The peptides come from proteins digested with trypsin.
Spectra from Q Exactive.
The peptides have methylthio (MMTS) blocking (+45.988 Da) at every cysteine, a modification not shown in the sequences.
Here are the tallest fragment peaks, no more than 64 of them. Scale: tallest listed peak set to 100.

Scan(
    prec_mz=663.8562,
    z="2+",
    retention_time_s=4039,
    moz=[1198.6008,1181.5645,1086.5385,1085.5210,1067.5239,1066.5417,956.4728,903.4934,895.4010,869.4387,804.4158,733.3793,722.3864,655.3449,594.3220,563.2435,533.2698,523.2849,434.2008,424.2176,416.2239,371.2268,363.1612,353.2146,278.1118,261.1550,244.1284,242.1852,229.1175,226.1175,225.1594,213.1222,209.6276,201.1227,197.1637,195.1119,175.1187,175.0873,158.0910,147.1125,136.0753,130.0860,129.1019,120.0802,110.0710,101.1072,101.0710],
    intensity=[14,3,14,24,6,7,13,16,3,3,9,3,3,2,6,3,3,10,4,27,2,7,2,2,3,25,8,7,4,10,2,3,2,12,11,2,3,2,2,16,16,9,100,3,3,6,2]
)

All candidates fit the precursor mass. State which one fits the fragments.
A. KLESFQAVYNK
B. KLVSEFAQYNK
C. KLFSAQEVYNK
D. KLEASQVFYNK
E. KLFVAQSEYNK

The answer is A.

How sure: secure
Matched peaks:
147.1125 → y1 +K
261.1550 → y2 +N
424.2176 → y3 +Y
523.2849 → y4 +V
594.3220 → y5 +A
722.3864 → y6 +Q
869.4387 → y7 +F
956.4728 → y8 +S
1085.5210 → y9 +E
1198.6008 → y10 +L
242.1852 → b2 +KL
371.2268 → b3 +E
733.3793 → b6 +SFQ
804.4158 → b7 +A
903.4934 → b8 +V
1066.5417 → b9 +Y
129.1019 → y1-H2O
130.0860 → y1-NH3
244.1284 → y2-NH3
1067.5239 → y9-H2O
1181.5645 → y10-NH3
225.1594 → b2-NH3
353.2146 → b3-H2O
101.1072 → a1
655.3449 → precursor-NH3++
278.1118 → int YN
434.2008 → int SFQA
101.0710 → Q immonium
120.0802 → F immonium
136.0753 → Y immonium